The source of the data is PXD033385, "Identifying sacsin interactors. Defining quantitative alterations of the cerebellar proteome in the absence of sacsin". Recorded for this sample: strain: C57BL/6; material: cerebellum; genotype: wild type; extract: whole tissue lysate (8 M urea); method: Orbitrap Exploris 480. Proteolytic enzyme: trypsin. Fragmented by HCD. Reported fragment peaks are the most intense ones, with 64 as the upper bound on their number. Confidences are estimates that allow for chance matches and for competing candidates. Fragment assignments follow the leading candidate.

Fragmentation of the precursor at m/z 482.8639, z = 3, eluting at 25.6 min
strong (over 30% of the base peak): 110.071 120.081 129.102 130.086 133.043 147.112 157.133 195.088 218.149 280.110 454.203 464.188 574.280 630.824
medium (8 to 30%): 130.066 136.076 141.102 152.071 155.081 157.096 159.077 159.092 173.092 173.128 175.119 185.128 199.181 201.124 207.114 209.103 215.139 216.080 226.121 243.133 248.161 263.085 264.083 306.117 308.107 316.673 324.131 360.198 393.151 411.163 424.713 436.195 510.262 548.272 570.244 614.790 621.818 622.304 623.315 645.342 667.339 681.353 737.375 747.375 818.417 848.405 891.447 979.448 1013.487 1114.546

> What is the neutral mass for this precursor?
1445.570 Da = 3 × (m/z − 1.00728).

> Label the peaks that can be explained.
147.112 is y1; 129.102 is y1-18; 120.081 is imm F; 130.086 is y1-17; 280.110 is a2; 133.043 is a1; 848.405 is y7; 747.375 is y6; 424.713 is y7(2+); 316.673 is y5(2+); 979.448 is y8; 570.244 is y9(2+); 308.107 is b2

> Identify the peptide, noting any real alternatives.
1) C(cam)FC(cam)MTDDRVDK	0.99

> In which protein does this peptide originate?
Ankyrin-3 (Ank3, G5E8K5, Mus musculus), residues 1331 to 1341.

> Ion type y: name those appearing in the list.
y1, y5, y6, y7, y8 and y9.

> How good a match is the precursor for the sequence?
With a calculated m/z of 482.8652, the error comes to -2.7 ppm.